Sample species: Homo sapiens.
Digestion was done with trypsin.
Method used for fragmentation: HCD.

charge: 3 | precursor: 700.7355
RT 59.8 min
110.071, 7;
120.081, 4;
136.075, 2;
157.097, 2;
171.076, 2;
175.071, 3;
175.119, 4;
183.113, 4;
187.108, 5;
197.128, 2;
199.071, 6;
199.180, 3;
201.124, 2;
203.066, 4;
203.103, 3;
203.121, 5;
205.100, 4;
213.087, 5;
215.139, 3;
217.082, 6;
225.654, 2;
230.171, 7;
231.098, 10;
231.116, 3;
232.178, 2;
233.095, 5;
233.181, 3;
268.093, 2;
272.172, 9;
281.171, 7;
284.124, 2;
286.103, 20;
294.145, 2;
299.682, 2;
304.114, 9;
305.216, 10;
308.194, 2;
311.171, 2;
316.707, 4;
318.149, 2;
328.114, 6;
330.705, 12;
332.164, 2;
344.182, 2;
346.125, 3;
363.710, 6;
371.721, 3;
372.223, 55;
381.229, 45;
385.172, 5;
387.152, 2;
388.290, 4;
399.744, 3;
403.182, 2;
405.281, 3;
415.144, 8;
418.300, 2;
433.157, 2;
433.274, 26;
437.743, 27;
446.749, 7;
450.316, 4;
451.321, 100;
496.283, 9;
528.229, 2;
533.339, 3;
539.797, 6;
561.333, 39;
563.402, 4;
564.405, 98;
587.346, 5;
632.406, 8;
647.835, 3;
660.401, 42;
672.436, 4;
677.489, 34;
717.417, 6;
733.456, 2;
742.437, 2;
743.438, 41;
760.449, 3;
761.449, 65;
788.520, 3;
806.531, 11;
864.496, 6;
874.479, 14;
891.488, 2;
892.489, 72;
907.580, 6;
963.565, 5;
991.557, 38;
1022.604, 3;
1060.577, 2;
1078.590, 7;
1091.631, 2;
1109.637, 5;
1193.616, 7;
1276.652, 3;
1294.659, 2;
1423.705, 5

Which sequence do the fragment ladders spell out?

The precursor ion at m/z 700.7355 carries charge 3+, so its neutral mass is 2099.185 Da.

Here is the y series, read from the C-terminus and starting from water plus a proton (19.018):
y1 451.321: +432.303 = K(+304.21)
y2 564.405: +113.084 = L/I
y3 677.489: +113.084 = L/I
y4 806.531: +129.042 = E
y5 907.580: +101.049 = T
y6 1022.604: +115.024 = D
y7 1109.637: +87.033 = S
Delta mass, final y ion to intact peptide (MH+): 990.55 = a gap (residues unknown)

b ladder (N-terminus first), start = proton (1.007):
b1 433.274: +432.267 = Q with the terminal +304.21
b2 561.333: +128.059 = Q
b3 660.401: +99.068 = V
b4 761.449: +101.048 = T
b5 892.489: +131.040 = M
b6 991.557: +99.068 = V
b7 1078.590: +87.033 = S
b8 1193.616: +115.026 = D
b9 1294.659: +101.043 = T
b10 1423.705: +129.046 = E
Whole peptide (MH+, less water) minus the last b ion: 658.48 = a gap (residues unknown)

The peptide assignment is [TMTpro]-QQVTMVSDTEILK[TMTpro], for which the calculated mass is 2099.179 Da. The masses do not tell L from I, so that choice is not read from the ladders.

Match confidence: 99%
Interpreted peaks:
| m/z | ion |
|---|---|
| 451.321 | y1 |
| 564.405 | y2 |
| 892.489 | b5 |
| 761.449 | b4 |
| 660.401 | b3 |
| 743.438 | b4-H2O |
| 561.333 | b2 |
| 991.557 | b6 |
| 677.489 | y3 |
| 433.274 | b1 |
| 286.103 | SDT-H2O internal |
| 874.479 | b5-H2O |
| 806.531 | y4 |
| 305.216 | cleaved tag |
| 231.098 | TE internal |
| 304.114 | SDT internal |
| 632.406 | a3 |
| 1078.590 | b7 |
| 1193.616 | b8 |
| 907.580 | y5 |
| 217.082 | DT internal |
| 199.071 | DT-H2O internal |
| 864.496 | a5 |
| 328.114 | DTE-H2O internal |
| 233.095 | TM internal |
| 963.565 | a6 |
| 187.108 | VS internal |
| 213.087 | TE-H2O internal |
| 1109.637 | y7 |
| 203.121 | MV-CO internal |
| 1423.705 | b10 |
| 203.066 | SD internal |
| 205.100 | TM-CO internal |
| 183.113 | VT-H2O internal |
| 231.116 | MV internal |
| 405.281 | a1 |
| 533.339 | a2 |
| 203.103 | TE-CO internal |
| 1276.652 | b9-H2O |
| 788.520 | y4-H2O |
| 1022.604 | y6 |
| 175.071 | SD-CO internal |
| 346.125 | DTE internal |
| 332.164 | VTM internal |
| 433.157 | SDTE internal |
| 318.149 | MVS internal |
| 733.456 | a4 |
| 201.124 | VT internal |
| 1091.631 | y7-H2O |
| 1060.577 | b7-H2O |
| 1294.659 | b9 |
| 344.182 | TEI internal |
| 403.182 | VSDT internal |